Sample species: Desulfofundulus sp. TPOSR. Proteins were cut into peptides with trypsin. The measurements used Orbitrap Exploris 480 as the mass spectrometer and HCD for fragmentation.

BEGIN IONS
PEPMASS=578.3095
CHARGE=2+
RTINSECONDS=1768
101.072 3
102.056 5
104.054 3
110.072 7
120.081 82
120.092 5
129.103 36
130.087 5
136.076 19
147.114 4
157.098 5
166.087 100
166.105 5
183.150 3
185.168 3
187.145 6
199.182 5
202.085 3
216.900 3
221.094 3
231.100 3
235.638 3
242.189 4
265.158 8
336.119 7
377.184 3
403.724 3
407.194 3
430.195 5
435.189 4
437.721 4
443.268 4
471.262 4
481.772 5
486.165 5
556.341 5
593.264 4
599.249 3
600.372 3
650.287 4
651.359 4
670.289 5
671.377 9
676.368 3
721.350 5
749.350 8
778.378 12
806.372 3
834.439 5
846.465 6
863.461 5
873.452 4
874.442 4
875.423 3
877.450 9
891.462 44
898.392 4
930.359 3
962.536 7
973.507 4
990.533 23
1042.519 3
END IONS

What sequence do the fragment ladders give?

For the precursor at m/z 578.3095 in charge state 2+, the neutral mass is 1154.604 Da.

The y series goes from the C-terminus, and its starting value is water plus a proton (19.018):
y1 166.087: +147.069 = F
y2 265.158: +99.071 = V
y? 1042.519: +777.361 = a stretch that the mass alone does not identify
Subtracting the last y ion from MH+: 113.09 = L/I

For the b series, read from the N-terminus and start from a proton (1.007):
b2 242.189: +241.182 = a gap (could be K + L/I, in either order)
b4 443.268: +201.079 = a gap (could be N + S, in either order)
b5 556.341: +113.073 = L/I
b6 671.377: +115.036 = D
b7 834.439: +163.062 = Y
b8 891.462: +57.023 = G
b9 990.533: +99.071 = V
How far from the last b ion to MH+ minus water? 147.07 = F

Across the two ladders, b 242.189 to the complement of y 1042.519: 128.09 = K

These singly charged ions give only part of the sequence: LK<201.079>LDYGVF. Any L could be I.

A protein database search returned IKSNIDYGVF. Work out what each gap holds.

201.079: SN, 201.075 by calculation
The whole peptide comes to 1154.597 Da, against 1154.604 measured.

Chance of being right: 99%
Peak identities:
y1 166.087
y2 265.158
y9 1042.519
b2 242.189
b4 443.268
b5 556.341
b6 671.377
b7 834.439
b8 891.462
b9 990.533
b8-H2O 873.452
b8-NH3 874.442
b8-NH3^2 437.721
b9-NH3 973.507
a9 962.536
internal-GV-CO 129.103
internal-GV 157.098
internal-SN 202.085
internal-YG 221.094
internal-DYG 336.119
internal-SNID 430.195
internal-DYGV 435.189
imm F 120.081
imm Y 136.076